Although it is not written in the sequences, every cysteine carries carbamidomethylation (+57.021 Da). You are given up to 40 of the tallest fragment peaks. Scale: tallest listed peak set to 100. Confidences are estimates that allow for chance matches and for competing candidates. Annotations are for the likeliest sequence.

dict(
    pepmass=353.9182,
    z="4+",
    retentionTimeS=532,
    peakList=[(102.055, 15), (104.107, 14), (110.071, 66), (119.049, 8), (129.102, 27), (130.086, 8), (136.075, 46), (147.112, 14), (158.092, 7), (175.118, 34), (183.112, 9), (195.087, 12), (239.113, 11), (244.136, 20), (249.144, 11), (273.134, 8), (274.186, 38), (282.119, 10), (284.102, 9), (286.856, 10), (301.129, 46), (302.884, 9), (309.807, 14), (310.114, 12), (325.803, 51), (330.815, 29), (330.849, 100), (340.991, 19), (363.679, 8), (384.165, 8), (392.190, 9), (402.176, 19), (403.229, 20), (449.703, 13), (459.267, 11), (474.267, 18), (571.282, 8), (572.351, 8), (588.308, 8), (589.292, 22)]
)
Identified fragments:
175.12: y1 +R
274.19: y2 +V
403.23: y3 +E
474.27: y4 +A
589.29: y5 +N[Deamidated]
363.68: y6++ +H
392.19: y7++ +G
449.70: y8++ +N[Deamidated]
301.13: b2 +YH
402.18: b3 +T
158.09: y1-NH3
571.28: y5-H2O
384.17: b3-H2O
273.13: a2
195.09: int. GH
239.11: int. HT
310.11: int. N[Deamidated]GH
102.06: E immonium
110.07: H immonium
136.08: Y immonium
Peptide matches:
#1 YHTIN[Deamidated]GHN[Deamidated]AEVR (confidence 0.99)
PTMs: deamidation on N5 and deamidation on N8
Formula: C60H89N19O21
Theoretical neutral mass: 1411.6480 Da
Intensity explained: 52%
Cleavages seen: 10 of 11
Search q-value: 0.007
Source protein: Heterogeneous nuclear ribonucleoproteins A2/B1 (Hnrnpa2b1, O88569)
Measured neutral mass: 1411.644 Da
Order not fixed by the main ion series: Y1-H2

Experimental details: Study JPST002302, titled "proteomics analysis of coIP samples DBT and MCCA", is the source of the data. The origin of the sample is Mus musculus. Experimental condition: genotype: wild type; treatment: IgG control pull-down. For digestion, trypsin was used. MS2 spectra: HCD, acquired on Q Exactive.